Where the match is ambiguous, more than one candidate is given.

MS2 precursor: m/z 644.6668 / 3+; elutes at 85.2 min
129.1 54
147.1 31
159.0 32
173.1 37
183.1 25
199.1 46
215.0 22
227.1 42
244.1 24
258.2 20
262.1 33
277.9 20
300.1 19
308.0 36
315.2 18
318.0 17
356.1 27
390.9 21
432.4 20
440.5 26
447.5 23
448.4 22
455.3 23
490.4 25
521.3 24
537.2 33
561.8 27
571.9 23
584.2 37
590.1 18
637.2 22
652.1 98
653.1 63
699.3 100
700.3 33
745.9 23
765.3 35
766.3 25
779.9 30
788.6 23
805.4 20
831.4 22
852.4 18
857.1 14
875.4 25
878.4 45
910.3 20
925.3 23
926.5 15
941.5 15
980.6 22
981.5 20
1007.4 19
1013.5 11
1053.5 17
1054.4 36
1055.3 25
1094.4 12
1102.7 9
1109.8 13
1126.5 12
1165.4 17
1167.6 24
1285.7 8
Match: IRSLNDPEELLGFWDK - 99%
Molecular formula: C88H134N22O27; Calculated monoisotopic mass: 1930.9789 Da; Explained intensity: 37%; Bonds covered: 9 of 15; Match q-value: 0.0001; Measured neutral mass: 1930.979 Da; Order not fixed by the main ion series: R2-S3, L4-D6, P7-E8, G12-W14
Peak annotations: 147.1 y1; 159.0 W immonium; 244.1 y2-H2O; 262.1 y2; 584.2 b5 or b10²⁺; 652.1 y5; 699.3 b6; 700.3 b6 isotope; 765.3 y6; 788.6 y13²⁺; 878.4 y7; 910.3 y15²⁺; 925.3 b8; 926.5 b8 isotope; 1007.4 y8; 1054.4 b9; 1055.3 b9 isotope; 1167.6 b10

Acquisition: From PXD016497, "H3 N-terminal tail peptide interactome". The specimen is from Xenopus laevis. Streptavidin beads carrying biotinylated H3.3 tail peptides incubated with interphase or mitotic egg extracts, washed, on-bead trypsin/LysC digestion, C18 StageTip desalting; RSLCnano nanoLC coupled to an Orbitrap Fusion Tribrid; Sequest HF search (Proteome Discoverer). Recorded for this sample: material: egg extract; extract: biotinylated H3.3 N-terminal tail peptide pull-down, streptavidin beads. Digestion of the proteins employed trypsin. Spectra were acquired by HCD fragmentation. The fragment scans are low resolution (about ±0.5 m/z).